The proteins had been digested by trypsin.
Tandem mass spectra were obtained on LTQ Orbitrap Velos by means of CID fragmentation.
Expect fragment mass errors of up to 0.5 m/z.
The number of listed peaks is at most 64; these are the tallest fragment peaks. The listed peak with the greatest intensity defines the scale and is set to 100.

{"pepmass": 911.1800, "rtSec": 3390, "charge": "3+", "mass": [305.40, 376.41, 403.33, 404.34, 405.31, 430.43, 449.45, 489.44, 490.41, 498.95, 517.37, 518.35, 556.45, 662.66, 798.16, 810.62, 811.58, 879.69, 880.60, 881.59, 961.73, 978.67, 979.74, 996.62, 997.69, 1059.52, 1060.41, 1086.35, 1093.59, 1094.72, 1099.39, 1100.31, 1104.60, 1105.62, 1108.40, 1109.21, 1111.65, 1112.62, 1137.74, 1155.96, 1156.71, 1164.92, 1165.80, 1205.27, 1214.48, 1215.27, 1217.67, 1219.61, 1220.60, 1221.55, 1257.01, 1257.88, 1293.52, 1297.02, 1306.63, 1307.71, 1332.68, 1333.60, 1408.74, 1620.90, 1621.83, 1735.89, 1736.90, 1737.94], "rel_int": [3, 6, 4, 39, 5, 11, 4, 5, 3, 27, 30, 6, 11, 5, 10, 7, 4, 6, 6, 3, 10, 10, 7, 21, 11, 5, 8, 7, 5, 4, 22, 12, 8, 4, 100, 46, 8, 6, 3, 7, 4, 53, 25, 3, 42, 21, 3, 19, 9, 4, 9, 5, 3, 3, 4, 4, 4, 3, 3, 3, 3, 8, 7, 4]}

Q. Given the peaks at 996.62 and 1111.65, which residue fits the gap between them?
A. Difference 115.03, in line with aspartate (D) (residue mass 115.03).

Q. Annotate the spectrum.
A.
mz,ion
430.43,y3 +RVR
449.45,y8^2
996.62,y9 +V
498.95,y9^2
1111.65,y10 +D
556.45,y10^2
662.66,y12^2 +PD
798.16,y15^2 +GLT
961.73,y18^2 +PTE
1059.52,y20^2 +PV
1108.40,y21^2 +P
1164.92,y22^2 +L
404.34,b1 +[iTRAQ8plex]-V
517.37,b2 +L
810.62,b5 +PPV
1137.74,b8 +PTE
1307.71,b10 +GL
1408.74,b11 +T
1620.90,b13 +PD
1735.89,b14 +D
978.67,y9-18
1093.59,y10-18
1099.39,y21-18^2
376.41,a1
489.44,a2
405.31,b1+i
518.35,b2+i
811.58,b5+i
979.74,y9-18+i
997.69,y9+i
1094.72,y10-18+i
1112.62,y10+i
1621.83,b13+i
1736.90,b14+i

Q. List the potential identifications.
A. [iTRAQ8plex]-VLPPVPTEGLTPDDVPALADRVR 99%

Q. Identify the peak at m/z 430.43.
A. m/z: 430.43 | Ion: y3 | Description: the last 3 residues (RVR), charge 1+